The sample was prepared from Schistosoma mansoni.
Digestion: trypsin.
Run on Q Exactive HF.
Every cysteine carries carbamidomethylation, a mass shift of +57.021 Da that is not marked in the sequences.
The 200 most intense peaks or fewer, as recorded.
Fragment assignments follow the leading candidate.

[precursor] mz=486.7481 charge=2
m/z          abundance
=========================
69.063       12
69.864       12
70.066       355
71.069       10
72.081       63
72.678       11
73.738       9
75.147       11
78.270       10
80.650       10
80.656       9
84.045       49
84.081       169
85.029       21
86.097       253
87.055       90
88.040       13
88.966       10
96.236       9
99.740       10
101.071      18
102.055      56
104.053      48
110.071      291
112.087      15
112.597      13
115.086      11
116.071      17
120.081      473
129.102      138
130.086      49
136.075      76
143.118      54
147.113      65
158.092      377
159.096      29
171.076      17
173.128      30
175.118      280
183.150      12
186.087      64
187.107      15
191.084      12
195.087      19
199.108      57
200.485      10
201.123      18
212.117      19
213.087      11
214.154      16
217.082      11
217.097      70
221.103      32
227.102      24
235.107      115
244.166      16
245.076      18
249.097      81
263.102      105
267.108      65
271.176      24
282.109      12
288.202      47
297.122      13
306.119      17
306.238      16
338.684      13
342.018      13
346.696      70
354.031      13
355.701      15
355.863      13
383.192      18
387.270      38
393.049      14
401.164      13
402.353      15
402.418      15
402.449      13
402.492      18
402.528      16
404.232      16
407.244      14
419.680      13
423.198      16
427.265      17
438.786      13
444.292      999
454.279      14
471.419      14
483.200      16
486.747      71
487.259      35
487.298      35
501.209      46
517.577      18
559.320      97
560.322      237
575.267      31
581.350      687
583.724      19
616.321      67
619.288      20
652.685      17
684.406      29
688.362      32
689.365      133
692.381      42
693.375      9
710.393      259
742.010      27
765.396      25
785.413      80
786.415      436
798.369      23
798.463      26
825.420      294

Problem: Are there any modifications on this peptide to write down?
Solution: None.

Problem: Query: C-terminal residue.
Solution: Arginine [R].

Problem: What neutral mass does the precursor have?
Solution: Neutral mass = 2 × (m/z − 1.00728) = 971.482 Da.

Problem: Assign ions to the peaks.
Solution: y1 175.118, y2 288.202, y3 387.270, y4 444.292, y5 581.350, y6 710.393, y6^2 355.701, y7 825.420, b2 263.102, b7 798.369, y1-17 158.092, y2-17 271.176, y4-17 427.265, y6-18 692.381, y6-18^2 346.696, a2 235.107, parent^2 486.747, int. HG 195.087, int. DE-28 217.082, int. DE 245.076, int. EH-18 249.097, int. EH 267.108, int. EHGV 423.198, Imm-V 72.081, Imm-E-18 84.045, Imm-L/I 86.097, Imm-D 88.040, Imm-E 102.055, Imm-H 110.071, Imm-R-17 112.087, Imm-F 120.081, y1-17 M+1 159.096

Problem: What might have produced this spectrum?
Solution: FDEHGVLR
Confidence: firm, 99%

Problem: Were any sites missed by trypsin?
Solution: None were missed.